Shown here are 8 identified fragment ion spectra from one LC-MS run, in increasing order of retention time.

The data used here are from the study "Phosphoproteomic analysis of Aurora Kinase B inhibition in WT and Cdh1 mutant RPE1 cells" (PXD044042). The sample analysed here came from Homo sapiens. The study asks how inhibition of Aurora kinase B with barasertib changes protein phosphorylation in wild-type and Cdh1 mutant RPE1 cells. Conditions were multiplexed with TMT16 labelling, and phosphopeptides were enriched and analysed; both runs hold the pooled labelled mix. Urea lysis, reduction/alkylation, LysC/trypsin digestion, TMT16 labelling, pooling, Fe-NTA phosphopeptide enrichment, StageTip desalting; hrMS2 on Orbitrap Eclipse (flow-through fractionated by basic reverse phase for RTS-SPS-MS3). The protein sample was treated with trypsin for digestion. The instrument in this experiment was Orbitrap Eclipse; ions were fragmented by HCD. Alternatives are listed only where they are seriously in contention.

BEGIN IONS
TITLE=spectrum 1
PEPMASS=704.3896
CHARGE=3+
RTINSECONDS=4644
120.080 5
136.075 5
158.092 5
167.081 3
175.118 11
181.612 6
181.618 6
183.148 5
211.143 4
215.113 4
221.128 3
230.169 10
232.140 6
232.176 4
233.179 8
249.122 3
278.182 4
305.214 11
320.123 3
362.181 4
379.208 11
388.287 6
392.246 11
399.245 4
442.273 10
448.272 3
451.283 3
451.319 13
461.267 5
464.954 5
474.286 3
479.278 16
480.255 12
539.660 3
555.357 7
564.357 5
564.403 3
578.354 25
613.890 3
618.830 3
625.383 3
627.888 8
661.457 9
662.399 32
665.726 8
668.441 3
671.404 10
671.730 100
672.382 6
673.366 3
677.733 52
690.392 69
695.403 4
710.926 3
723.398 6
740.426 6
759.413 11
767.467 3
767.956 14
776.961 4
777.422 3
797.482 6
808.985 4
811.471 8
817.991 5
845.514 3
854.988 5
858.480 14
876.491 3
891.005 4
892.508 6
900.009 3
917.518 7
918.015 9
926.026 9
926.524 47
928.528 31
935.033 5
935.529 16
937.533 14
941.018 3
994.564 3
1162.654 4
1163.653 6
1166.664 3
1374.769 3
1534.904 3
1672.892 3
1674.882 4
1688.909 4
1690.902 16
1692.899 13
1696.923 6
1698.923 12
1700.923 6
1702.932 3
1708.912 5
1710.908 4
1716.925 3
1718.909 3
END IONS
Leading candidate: (+304.21)-SSPFK(+304.21)VS(+79.97)PLTFGR
Estimated confidence: 0.99
Chemical formula: C82[13C]14H154N19[15N]4O27P; Calculated mass: 2110.1473 Da; Intensity explained: 47%; Bond coverage: 10 of 12; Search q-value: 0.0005; Species: Homo sapiens
Ion assignments:
- immonium F, 120.08
- y1-NH3, 158.09
- y1, 175.12
- internal PL-CO, 183.15
- internal PL, 211.14
- y2-NH3, 215.11
- internal TF-CO, 221.13
- y2, 232.14
- internal TF, 249.12
- intact tag, 305.21
- y3-NH3, 362.18
- y3, 379.21
- b1, 392.25
- a2, 451.28
- b2-H2O, 461.27
- b2, 479.28
- y4, 480.26
- b5++, 578.35
- b6++, 627.89
- b7-H3PO4++, 662.40
- precursor-H3PO4+++, 671.73
- y6-H2O, 672.38
- y6-NH3, 673.37
- y6, 690.39
- a4, 695.40
- b8-H3PO4++, 710.93
- b4, 723.40
- y7-H3PO4, 759.41
- b9-H3PO4++, 767.47
- y11-H3PO4++, 767.96
- y12-H3PO4++, 811.47
- b10-H3PO4++, 817.99
- y8-H3PO4, 858.48
- y11-H3PO4, 1534.90

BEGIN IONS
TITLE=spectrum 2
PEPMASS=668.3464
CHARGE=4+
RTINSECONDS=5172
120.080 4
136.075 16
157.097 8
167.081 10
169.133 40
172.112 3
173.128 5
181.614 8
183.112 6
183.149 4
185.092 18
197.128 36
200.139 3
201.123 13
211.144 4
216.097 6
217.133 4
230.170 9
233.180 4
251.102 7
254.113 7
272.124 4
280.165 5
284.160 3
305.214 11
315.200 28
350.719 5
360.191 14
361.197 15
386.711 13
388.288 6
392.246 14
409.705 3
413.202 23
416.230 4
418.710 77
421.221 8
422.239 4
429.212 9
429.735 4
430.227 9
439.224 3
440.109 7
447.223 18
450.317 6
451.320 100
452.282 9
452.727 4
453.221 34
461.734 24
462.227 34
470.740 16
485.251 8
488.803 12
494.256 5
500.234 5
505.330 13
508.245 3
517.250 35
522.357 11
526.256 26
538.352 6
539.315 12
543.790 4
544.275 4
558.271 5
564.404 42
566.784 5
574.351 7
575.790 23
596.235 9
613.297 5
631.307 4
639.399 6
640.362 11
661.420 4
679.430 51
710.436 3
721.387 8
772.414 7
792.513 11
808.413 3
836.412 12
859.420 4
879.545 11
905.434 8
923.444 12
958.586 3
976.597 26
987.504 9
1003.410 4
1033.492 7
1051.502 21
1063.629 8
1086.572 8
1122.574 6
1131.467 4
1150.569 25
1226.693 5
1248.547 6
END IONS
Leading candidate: (+304.21)-SLS(+79.97)M(+15.99)DSQVPVYSPSIDLK(+304.21)
Estimated confidence: 0.99
Chemical formula: C102[13C]14H191N22[15N]4O40PS; Calculated mass: 2669.3520 Da; Intensity explained: 40%; Bond coverage: 11 of 17; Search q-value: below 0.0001; Species: Homo sapiens
Ion assignments:
- immonium Y, 136.08
- internal SPS-H2O, 254.11
- internal SPS, 272.12
- intact tag, 305.21
- internal PVY, 360.19
- b1, 392.25
- internal PSID, 413.20
- internal PVYS, 447.22
- y1, 451.32
- y6++, 488.80
- b2, 505.33
- internal PVYSP, 544.28
- y2, 564.40
- b3-H3PO4, 574.35
- internal PVYSPS, 631.31
- y3-H2O, 661.42
- y3, 679.43
- b4-H3PO4, 721.39
- y4, 792.51
- b5-H3PO4, 836.41
- y5, 879.55
- b6-H3PO4, 923.44
- y6-H2O, 958.59
- y6, 976.60
- b6-H2O, 1003.41
- b7-H3PO4, 1051.50
- y7, 1063.63
- b7-H2O, 1131.47
- b8-H3PO4, 1150.57
- y8, 1226.69
- b8, 1248.55

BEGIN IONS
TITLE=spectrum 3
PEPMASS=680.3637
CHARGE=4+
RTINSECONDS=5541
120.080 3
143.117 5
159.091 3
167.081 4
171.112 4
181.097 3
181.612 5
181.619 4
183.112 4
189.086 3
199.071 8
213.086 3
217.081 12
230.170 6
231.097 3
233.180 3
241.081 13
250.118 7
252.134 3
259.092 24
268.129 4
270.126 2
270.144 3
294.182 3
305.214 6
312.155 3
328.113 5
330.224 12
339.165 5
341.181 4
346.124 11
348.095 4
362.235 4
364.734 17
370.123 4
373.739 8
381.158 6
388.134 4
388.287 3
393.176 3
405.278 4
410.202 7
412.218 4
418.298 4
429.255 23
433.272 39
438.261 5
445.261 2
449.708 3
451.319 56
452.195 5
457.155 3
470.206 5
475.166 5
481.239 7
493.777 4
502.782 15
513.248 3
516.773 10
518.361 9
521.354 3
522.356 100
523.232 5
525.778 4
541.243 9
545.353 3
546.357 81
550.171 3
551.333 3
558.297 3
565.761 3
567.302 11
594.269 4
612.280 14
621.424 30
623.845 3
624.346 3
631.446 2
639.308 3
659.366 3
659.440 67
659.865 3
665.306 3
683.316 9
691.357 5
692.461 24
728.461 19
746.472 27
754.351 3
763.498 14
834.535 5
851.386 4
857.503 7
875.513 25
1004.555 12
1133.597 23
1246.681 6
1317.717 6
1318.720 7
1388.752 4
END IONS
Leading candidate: (+304.21)-GAILSEEELAAMS(+79.97)PTAAAVAK(+304.21)
Estimated confidence: 0.90
Other possibilities: (+304.21)-GAILSEEELAAMSPT(+79.97)AAAVAK(+304.21) [0.05]
The peaks do not settle the modification site.
Chemical formula: C103[13C]14H199N24[15N]4O40PS; Calculated mass: 2717.4208 Da; Intensity explained: 70%; Bond coverage: 17 of 20; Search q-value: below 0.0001; Species: Homo sapiens
Ion assignments, taking the likeliest candidate:
- internal AV-CO, 143.12
- internal AV, 171.11
- internal SE-CO, 189.09
- internal SE-H2O, 199.07
- internal SE, 217.08
- internal EE-CO, 231.10
- internal EE-H2O, 241.08
- internal PTA-H2O, 252.13
- internal EE, 259.09
- internal PTA, 270.14
- intact tag, 305.21
- internal SEE-H2O, 328.11
- internal PTAA, 341.18
- internal SEE, 346.12
- b1, 362.24
- internal EEE-H2O, 370.12
- y5-NH3++, 373.74
- internal EEE, 388.13
- a2, 405.28
- internal PTAAA, 412.22
- b2, 433.27
- y1, 451.32
- internal SEEE, 475.17
- a3, 518.36
- y2, 522.36
- b3, 546.36
- y9-H3PO4++, 551.33
- y3, 621.42
- a4, 631.45
- b4, 659.44
- y4, 692.46
- b5-H2O, 728.46
- b5, 746.47
- y5, 763.50
- y6, 834.54
- b6-H2O, 857.50
- b6, 875.51
- b7, 1004.56
- b8, 1133.60
- b9, 1246.68
- b10, 1317.72
- b10 iso1, 1318.72
- b11, 1388.75

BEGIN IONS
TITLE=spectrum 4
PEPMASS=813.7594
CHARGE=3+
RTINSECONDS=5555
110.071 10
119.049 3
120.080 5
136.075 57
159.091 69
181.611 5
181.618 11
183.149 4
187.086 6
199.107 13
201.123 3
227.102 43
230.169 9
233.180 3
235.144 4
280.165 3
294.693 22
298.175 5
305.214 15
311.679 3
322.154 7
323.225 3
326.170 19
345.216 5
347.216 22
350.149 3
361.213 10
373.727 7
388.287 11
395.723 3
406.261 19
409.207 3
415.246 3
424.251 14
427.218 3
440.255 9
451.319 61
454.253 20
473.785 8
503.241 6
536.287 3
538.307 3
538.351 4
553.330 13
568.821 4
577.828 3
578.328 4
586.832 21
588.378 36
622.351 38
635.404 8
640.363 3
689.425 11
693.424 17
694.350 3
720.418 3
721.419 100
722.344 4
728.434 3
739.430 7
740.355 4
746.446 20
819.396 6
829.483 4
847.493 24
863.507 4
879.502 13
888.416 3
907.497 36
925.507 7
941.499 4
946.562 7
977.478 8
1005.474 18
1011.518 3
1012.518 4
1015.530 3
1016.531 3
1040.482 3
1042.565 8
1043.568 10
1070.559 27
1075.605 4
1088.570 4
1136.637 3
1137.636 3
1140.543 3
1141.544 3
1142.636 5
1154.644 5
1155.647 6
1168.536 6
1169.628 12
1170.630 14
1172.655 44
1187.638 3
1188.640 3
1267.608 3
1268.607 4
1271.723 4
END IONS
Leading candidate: (+304.21)-TFS(+79.97)VWYVPEVTGTHK(+304.21)
Estimated confidence: 0.99
Chemical formula: C99[13C]14H170N21[15N]4O32P; Calculated mass: 2438.2532 Da; Intensity explained: 75%; Bond coverage: 13 of 14; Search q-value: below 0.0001; Species: Homo sapiens
Ion assignments:
- immonium H, 110.07
- immonium F, 120.08
- immonium Y, 136.08
- immonium W, 159.09
- internal PE-CO, 199.11
- internal VT, 201.12
- internal PE, 227.10
- y2++, 294.69
- intact tag, 305.21
- internal WY-CO, 322.15
- internal VPE, 326.17
- y3++, 345.22
- internal WY, 350.15
- y4++, 373.73
- b1, 406.26
- y5-H2O++, 415.25
- y5++, 424.25
- internal PEVT, 427.22
- y1, 451.32
- y6++, 473.79
- y7++, 538.31
- b2, 553.33
- y8-H2O++, 577.83
- y8++, 586.83
- y2, 588.38
- b3-H3PO4, 622.35
- y3, 689.43
- b4-H3PO4, 721.42
- y4-H2O, 728.43
- y4, 746.45
- b4, 819.40
- y5-H2O, 829.48
- y5, 847.49
- b5-H3PO4, 907.50
- y6, 946.56
- a5, 977.48
- b5, 1005.47
- b6-H3PO4, 1070.56
- y7, 1075.61
- a6, 1140.54
- a6 iso1, 1141.54
- y8-H2O, 1154.64
- y8-H2O iso1, 1155.65
- b6, 1168.54
- b7-H3PO4, 1169.63
- b7-H3PO4 iso1, 1170.63
- y8, 1172.66
- b7, 1267.61
- b7 iso1, 1268.61
- y9, 1271.72

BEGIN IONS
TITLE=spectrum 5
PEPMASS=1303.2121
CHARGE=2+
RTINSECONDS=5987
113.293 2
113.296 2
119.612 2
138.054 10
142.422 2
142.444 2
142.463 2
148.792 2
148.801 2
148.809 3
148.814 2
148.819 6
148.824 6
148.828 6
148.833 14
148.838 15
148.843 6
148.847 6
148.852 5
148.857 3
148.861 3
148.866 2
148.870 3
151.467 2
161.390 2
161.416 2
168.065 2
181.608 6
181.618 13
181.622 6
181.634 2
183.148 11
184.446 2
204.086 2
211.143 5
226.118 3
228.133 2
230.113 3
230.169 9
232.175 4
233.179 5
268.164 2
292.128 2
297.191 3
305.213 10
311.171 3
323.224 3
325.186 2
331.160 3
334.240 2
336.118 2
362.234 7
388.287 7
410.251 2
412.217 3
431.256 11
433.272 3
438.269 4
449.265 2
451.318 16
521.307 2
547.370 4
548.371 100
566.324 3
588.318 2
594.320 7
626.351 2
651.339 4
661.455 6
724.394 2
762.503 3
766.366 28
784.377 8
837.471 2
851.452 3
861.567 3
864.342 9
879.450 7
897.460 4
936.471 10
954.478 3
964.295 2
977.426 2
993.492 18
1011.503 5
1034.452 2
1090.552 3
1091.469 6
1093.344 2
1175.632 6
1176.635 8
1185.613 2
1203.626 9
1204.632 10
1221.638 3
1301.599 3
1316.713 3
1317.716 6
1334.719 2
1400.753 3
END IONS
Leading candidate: (+304.21)-GS(+79.97)YGDLGGPIITTQVTIPK(+304.21)
Estimated confidence: 0.99
Chemical formula: C102[13C]14H192N23[15N]4O37P; Calculated mass: 2604.4061 Da; Intensity explained: 53%; Bond coverage: 11 of 18; Species: Homo sapiens
Ion assignments:
- internal PI-CO, 183.15
- internal PI, 211.14
- internal QV, 228.13
- internal TQ, 230.11
- internal GPI, 268.16
- intact tag, 305.21
- internal LGGP, 325.19
- internal TTQ, 331.16
- a1, 334.24
- internal YGD, 336.12
- b1, 362.23
- b2-H3PO4, 431.26
- y1, 451.32
- y2, 548.37
- b3-H3PO4, 594.32
- b4-H3PO4, 651.34
- y3, 661.46
- y4, 762.50
- b5-H3PO4, 766.37
- y5, 861.57
- b5, 864.34
- b6-H3PO4, 879.45
- b7-H3PO4, 936.47
- b6, 977.43
- b8-H3PO4, 993.49
- b7, 1034.45
- b9-H3PO4, 1090.55
- b8, 1091.47
- b10-H3PO4, 1203.63
- b10-H3PO4 iso1, 1204.63
- b10, 1301.60
- b11-H3PO4, 1316.71

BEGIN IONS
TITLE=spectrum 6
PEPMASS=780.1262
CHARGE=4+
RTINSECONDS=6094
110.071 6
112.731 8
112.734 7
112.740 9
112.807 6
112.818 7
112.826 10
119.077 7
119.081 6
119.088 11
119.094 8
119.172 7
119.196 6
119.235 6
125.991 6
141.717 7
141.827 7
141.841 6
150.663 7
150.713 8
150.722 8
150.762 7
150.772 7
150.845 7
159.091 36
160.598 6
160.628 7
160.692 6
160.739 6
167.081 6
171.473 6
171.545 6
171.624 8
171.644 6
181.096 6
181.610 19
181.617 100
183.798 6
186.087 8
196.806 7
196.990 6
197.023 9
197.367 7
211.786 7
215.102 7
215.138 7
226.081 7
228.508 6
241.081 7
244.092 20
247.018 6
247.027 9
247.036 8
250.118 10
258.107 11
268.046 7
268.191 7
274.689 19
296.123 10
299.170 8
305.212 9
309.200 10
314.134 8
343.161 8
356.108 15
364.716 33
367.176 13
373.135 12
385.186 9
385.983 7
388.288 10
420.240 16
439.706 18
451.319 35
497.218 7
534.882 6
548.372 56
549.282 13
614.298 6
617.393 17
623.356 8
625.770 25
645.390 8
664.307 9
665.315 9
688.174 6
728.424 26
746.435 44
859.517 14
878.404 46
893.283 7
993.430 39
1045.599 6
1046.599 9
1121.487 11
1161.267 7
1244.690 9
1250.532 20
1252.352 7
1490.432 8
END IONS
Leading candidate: (+304.21)-DEDDVDQELANIDPTWIES(+79.97)PK(+304.21)
Estimated confidence: 0.99
Chemical formula: C120[13C]14H208N27[15N]4O51P; Calculated mass: 3116.4724 Da; Intensity explained: 39%; Bond coverage: 9 of 20; Species: Homo sapiens
Ion assignments:
- immonium W, 159.09
- y2++, 274.69
- internal DPT-H2O, 296.12
- internal LAN, 299.17
- intact tag, 305.21
- y3-H3PO4++, 309.20
- internal DPT, 314.13
- internal VDQ, 343.16
- internal PTW-H2O, 367.18
- internal DQE, 373.14
- internal PTW, 385.19
- b1, 420.24
- y1, 451.32
- y2, 548.37
- b2, 549.28
- y7-NH3++, 614.30
- y3-H3PO4, 617.39
- b3, 664.31
- y4-H3PO4, 746.44
- y5-H3PO4, 859.52
- b5, 878.40
- b6, 993.43
- y6-H3PO4, 1045.60
- b7, 1121.49
- b8, 1250.53

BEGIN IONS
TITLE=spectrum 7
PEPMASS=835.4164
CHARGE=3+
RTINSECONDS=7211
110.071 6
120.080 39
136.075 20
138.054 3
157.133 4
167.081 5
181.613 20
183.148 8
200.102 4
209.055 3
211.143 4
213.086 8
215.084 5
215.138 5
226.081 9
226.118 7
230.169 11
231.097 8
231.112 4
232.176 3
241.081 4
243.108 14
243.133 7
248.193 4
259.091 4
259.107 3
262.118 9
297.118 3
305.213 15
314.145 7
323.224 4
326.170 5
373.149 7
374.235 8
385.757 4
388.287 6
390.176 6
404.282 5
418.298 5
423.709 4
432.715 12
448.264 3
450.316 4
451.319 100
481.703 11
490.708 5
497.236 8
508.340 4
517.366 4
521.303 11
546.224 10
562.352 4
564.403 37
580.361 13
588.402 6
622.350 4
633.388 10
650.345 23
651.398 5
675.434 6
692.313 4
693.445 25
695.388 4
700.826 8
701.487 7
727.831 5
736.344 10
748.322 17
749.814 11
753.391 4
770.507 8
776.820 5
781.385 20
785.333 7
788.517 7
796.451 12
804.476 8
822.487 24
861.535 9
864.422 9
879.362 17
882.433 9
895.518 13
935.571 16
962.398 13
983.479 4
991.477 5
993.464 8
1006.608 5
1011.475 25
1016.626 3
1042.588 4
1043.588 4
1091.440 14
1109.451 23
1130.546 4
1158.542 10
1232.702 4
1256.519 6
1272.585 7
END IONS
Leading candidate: (+304.21)-S(+79.97)FEMTEFNQALEEIK(+304.21)
Estimated confidence: 0.99
Chemical formula: C96[13C]14H173N20[15N]4O37PS; Calculated mass: 2503.2203 Da; Intensity explained: 56%; Bond coverage: 10 of 14; Species: Homo sapiens
Ion assignments:
- immonium F, 120.08
- internal QA, 200.10
- internal TE-H2O, 213.09
- internal LE-CO, 215.14
- internal TE, 231.10
- internal EE-H2O, 241.08
- internal NQ, 243.11
- internal LE, 243.13
- internal EE, 259.09
- internal FN, 262.12
- intact tag, 305.21
- internal NQA, 314.15
- internal FNQ, 390.18
- y1, 451.32
- b2-H3PO4, 521.30
- y2, 564.40
- b3-H3PO4, 650.35
- y3-H2O, 675.43
- y3, 693.45
- b3, 748.32
- b4-H3PO4, 781.39
- y4-H2O, 804.48
- y4, 822.49
- b4, 879.36
- b5-H3PO4, 882.43
- y5, 935.57
- b5-H2O, 962.40
- y6, 1006.61
- b6-H3PO4, 1011.48
- b6-H2O, 1091.44
- b6, 1109.45
- b7-H3PO4, 1158.54
- b7, 1256.52
- b8-H3PO4, 1272.59

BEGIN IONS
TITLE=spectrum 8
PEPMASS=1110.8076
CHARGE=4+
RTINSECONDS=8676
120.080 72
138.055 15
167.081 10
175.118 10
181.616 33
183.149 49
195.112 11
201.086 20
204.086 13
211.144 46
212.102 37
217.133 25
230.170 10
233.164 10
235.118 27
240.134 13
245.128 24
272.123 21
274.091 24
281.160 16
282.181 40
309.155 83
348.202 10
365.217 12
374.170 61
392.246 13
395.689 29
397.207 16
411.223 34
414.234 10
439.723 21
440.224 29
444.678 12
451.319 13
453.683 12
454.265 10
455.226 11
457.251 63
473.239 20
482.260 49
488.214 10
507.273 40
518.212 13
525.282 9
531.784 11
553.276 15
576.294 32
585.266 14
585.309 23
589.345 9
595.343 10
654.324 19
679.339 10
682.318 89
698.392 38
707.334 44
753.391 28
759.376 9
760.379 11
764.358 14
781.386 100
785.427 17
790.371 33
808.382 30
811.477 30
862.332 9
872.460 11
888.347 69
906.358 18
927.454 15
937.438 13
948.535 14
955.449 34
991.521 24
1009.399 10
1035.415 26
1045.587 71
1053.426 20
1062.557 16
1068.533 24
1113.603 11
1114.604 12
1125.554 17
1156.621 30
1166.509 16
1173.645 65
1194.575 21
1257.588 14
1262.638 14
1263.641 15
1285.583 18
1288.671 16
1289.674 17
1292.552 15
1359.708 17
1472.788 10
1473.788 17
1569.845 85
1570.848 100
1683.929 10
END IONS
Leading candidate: (+304.21)-SDS(+79.97)MTFLGC(+57.02)IPPNPFEVPLAEAIPLADQPHLLQPNAR
Estimated confidence: 0.99
Chemical formula: C190[13C]7H309N48[15N]2O60PS2; Calculated mass: 4439.2020 Da; Intensity explained: 62%; Bond coverage: 17 of 36; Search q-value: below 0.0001; Species: Homo sapiens
Ion assignments:
- immonium F, 120.08
- y1, 175.12
- internal AEA, 272.12
- internal PLA, 282.18
- internal PPN, 309.16
- internal PHL, 348.20
- internal PFE, 374.17
- b1, 392.25
- internal PLAD, 397.21
- internal PLAE, 411.22
- y4-NH3, 440.22
- y4, 457.25
- internal PFEV, 473.24
- internal PLAEA, 482.26
- internal NPFE, 488.21
- b2, 507.27
- internal PPNPF, 553.28
- b3-H3PO4, 576.29
- internal PNPFE, 585.27
- y5, 585.31
- internal PHLLQ, 589.35
- internal PLAEAI, 595.34
- internal PPNPFE, 682.32
- y6, 698.39
- b4-H3PO4, 707.33
- y14++, 785.43
- b5-H3PO4, 808.38
- y7, 811.48
- b5-H2O, 888.35
- b5, 906.36
- y8, 948.54
- b6-H3PO4, 955.45
- b6-H2O, 1035.42
- y9, 1045.59
- b6, 1053.43
- b7-H3PO4, 1068.53
- b8-H3PO4, 1125.55
- y10-NH3, 1156.62
- b7, 1166.51
- y10, 1173.65
- b9-H3PO4, 1285.58
- y11, 1288.67
- y11 iso1, 1289.67
- y12, 1359.71
- y13, 1472.79
- y13 iso1, 1473.79
- y14, 1569.85
- y14 iso1, 1570.85